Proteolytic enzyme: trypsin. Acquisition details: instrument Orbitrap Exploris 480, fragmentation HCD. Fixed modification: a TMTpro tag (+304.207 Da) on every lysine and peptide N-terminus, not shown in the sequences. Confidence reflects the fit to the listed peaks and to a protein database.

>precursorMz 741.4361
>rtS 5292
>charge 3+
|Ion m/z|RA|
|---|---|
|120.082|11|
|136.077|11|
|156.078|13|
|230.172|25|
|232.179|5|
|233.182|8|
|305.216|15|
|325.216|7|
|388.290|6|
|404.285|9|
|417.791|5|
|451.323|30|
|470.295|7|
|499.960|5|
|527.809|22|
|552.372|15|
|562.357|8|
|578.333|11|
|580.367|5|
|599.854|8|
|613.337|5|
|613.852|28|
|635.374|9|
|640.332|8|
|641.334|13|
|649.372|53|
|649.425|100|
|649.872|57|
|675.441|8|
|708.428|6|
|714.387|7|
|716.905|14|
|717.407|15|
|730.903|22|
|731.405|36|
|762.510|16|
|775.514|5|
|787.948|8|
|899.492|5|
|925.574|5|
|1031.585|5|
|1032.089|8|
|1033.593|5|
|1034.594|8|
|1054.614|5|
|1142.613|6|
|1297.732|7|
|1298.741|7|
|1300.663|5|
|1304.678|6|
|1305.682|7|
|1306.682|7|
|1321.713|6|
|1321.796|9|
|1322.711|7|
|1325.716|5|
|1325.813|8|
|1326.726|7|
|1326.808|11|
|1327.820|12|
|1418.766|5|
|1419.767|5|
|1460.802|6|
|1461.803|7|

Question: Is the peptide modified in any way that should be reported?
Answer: No, none to report.

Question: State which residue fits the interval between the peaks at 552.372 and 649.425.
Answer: A difference of 97.053 is observed; it matches proline (P), residue mass 97.053.

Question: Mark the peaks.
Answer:
imm Y 136.077
tag ion 305.216
y3 2+ 325.216
y1 451.323
b3 2+ 470.295
b4 2+ 527.809
y2 552.372
b5 2+ 578.333
b6 2+ 613.852
b7 2+ 649.372
y3 649.425
b7 2+ iso1 649.872
b8 2+ 730.903
b8 2+ iso1 731.405
y4 762.510
y5 925.574
b4 1054.614
b7 1297.732
b7 iso1 1298.741
b8 1460.802
b8 iso1 1461.803

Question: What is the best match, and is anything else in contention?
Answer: SKDDTAAYLPTK
Confidence: confident
Close rivals: nothing close

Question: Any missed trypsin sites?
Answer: The count is 1, after K2.